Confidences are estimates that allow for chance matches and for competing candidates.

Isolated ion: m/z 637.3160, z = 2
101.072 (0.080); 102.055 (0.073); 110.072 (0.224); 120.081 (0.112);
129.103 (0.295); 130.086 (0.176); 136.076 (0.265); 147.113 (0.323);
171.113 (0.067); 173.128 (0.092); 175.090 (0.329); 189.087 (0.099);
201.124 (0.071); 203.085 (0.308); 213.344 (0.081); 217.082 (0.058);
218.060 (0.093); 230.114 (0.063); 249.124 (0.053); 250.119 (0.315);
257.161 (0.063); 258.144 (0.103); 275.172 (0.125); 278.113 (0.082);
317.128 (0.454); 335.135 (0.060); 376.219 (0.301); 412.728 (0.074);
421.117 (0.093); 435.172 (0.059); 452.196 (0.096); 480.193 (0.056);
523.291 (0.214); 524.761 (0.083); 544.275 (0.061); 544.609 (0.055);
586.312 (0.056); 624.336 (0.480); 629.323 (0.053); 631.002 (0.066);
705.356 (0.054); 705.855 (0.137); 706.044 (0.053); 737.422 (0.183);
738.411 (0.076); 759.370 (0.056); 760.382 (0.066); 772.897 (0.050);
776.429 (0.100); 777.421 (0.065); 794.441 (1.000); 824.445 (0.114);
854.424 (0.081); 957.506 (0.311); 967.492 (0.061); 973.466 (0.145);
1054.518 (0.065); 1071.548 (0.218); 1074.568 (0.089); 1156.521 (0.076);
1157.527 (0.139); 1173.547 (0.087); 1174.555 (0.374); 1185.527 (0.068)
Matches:
  VCNYGLTFTQK (almost certain)
Modifications: none
Formula: C57H88N14O17S
Monoisotopic mass: 1272.6173 Da
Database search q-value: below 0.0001
Source protein: Non-selective voltage-gated ion channel VDAC3 (Vdac3, Q60931)
Protein's organism: Mus musculus
Precursor neutral mass: 1272.617 Da
Order taken from the database: none
Fragment ions:
101.072,imm. Q
120.081,imm. F
129.103,y_1-H2O
130.086,y_1-NH3
136.076,imm. Y
147.113,y_1
171.113,internal-GL
175.090,a_2
203.085,b_2
218.060,internal-CN
230.114,internal-TQ
249.124,internal-TF
250.119,internal-NY-CO
257.161,y_2-H2O
258.144,y_2-NH3
275.172,y_2
278.113,internal-NY
317.128,b_3
335.135,internal-NYG
376.219,y_3
452.196,a_4
480.193,b_4
523.291,y_4
624.336,y_5
737.422,y_6
776.429,y_7-H2O
777.421,y_7-NH3
794.441,y_7
957.506,y_8
1054.518,y_9-NH3
1071.548,y_9
1157.527,y_10-NH3
1174.555,y_10

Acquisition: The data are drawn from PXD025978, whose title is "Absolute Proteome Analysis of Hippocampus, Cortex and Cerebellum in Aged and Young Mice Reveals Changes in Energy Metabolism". The sample comes from Mus musculus. Brain regions lysed in SDS; MED FASP digestion with LysC then trypsin without cysteine alkylation; LC-MS/MS on Q Exactive HF; MaxQuant analysis with total protein approach quantification. Recorded for this sample: strain: C57BL/10J; extract: SDS lysate, MED FASP LysC and trypsin digest. Peptides were generated by digestion with trypsin. Instrument: Q Exactive HF, HCD.